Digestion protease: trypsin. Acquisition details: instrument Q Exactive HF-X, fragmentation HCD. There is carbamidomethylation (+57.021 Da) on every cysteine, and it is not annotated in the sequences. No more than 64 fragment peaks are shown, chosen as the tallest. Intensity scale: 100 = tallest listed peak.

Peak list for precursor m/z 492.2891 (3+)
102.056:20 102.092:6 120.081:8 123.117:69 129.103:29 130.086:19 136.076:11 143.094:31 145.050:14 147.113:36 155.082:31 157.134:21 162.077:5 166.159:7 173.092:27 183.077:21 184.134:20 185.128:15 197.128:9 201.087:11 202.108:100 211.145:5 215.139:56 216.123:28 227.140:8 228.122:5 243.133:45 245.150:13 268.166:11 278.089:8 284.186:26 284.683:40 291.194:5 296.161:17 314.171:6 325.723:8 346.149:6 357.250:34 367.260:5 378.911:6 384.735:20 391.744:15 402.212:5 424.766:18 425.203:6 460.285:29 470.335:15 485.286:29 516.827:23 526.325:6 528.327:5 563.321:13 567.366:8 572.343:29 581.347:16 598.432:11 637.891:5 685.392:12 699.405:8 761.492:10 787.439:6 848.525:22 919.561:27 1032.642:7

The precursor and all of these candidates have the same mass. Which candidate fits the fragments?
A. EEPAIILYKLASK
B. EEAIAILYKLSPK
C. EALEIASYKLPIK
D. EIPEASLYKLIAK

Which one? C, EALEIASYKLPIK. Matches among the b and y ions: 1 for A, 5 for B, 15 for C and 2 for D.

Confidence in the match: 99%
Peak annotations:
* 102.056 = a1
* 129.103 = y1-H2O
* 130.086 = y1-NH3
* 136.076 = Imm-Y
* 147.113 = y1
* 173.092 = a2
* 183.077 = b2-H2O
* 201.087 = b2
* 296.161 = b3-H2O
* 314.171 = b3
* 357.250 = y3
* 424.766 = y7^2
* 425.203 = b4-H2O
* 460.285 = y8^2
* 470.335 = y4
* 516.827 = y9^2
* 572.343 = y10-H2O^2
* 581.347 = y10^2
* 598.432 = y5
* 637.891 = y11^2
* 761.492 = y6
* 848.525 = y7
* 919.561 = y8
* 1032.642 = y9